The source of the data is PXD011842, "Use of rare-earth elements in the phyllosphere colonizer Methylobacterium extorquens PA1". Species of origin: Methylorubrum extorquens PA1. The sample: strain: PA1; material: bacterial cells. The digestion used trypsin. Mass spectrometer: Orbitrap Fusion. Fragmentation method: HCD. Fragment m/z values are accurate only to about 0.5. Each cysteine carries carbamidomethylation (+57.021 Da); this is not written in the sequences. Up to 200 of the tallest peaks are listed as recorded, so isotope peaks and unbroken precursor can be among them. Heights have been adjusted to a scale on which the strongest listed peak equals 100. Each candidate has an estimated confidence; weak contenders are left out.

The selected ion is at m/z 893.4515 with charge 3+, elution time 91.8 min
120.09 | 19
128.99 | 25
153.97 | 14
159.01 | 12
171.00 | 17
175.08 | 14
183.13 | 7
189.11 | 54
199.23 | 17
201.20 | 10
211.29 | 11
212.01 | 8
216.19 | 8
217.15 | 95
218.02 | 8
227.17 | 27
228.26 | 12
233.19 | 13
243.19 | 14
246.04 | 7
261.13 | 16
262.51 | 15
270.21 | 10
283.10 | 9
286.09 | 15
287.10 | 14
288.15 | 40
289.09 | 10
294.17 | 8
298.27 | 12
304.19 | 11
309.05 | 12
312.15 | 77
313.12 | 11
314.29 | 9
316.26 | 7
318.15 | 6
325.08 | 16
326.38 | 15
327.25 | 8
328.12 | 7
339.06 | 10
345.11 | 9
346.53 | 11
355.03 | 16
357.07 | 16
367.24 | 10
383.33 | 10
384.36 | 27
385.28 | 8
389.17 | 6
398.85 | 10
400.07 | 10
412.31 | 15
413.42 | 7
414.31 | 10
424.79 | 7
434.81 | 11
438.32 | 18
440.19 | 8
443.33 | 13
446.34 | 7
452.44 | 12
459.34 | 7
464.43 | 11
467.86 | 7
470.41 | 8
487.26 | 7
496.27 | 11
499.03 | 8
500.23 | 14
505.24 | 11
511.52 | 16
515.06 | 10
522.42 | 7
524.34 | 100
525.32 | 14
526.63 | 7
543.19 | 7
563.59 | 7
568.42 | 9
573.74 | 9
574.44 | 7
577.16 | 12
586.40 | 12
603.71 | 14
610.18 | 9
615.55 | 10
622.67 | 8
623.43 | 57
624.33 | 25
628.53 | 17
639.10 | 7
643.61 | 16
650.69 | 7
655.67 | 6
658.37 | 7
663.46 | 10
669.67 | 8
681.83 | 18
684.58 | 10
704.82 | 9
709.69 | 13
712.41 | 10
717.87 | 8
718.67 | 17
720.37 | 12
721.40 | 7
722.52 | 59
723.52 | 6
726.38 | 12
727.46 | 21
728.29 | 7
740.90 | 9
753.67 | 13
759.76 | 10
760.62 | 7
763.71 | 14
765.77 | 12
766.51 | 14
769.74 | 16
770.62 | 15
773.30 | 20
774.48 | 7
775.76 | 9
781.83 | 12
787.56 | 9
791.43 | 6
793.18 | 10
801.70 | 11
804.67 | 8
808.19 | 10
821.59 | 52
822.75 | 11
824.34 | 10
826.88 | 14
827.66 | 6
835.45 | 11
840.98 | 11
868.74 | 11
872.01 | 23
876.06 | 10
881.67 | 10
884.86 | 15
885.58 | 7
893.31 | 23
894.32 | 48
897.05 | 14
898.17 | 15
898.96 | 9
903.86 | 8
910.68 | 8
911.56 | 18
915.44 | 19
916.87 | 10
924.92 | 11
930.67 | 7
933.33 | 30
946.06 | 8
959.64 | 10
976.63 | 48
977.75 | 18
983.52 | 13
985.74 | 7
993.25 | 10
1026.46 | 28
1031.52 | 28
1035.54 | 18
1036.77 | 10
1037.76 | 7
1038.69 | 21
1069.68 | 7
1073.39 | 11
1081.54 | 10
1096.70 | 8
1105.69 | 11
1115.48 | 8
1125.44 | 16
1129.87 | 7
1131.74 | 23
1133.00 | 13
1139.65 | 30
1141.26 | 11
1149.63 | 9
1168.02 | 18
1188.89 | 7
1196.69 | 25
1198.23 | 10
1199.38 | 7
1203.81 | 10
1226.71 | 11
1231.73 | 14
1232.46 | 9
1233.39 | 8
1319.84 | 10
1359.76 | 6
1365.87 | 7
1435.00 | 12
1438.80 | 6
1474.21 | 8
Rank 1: SEAGGPEVSAFVLDNGLDVVVVPDHR
Estimated probability: 99%
Modified residues: none; Molecular formula: C117H184N32O40; Calculated mass: 2677.3348 Da; Precursor error: -0.8 ppm; Stretches of unproven order: S1-E2, G4-V8, V12-L13, N15-V19, P23-D24, H25-R26
Fragment ions: 120.09 F immonium | 189.11 a2 | 217.15 b2 | 270.21 b3-H2O | 288.15 b3 | 312.15 y2 | 524.34 y4 | 525.32 y4 13C | 623.43 y5 | 624.33 y5 13C | 717.87 y13²⁺ | 722.52 y6 | 723.52 y6 13C | 727.46 b8 | 728.29 b8 13C | 821.59 y7 | 822.75 y7 13C | 824.34 y15²⁺ | 885.58 b10 | 933.33 y17²⁺ | 976.63 y18²⁺ | 1131.74 y10-NH3 or b12 | 1231.73 y24²⁺ | 1319.84 y12 | 1359.76 b14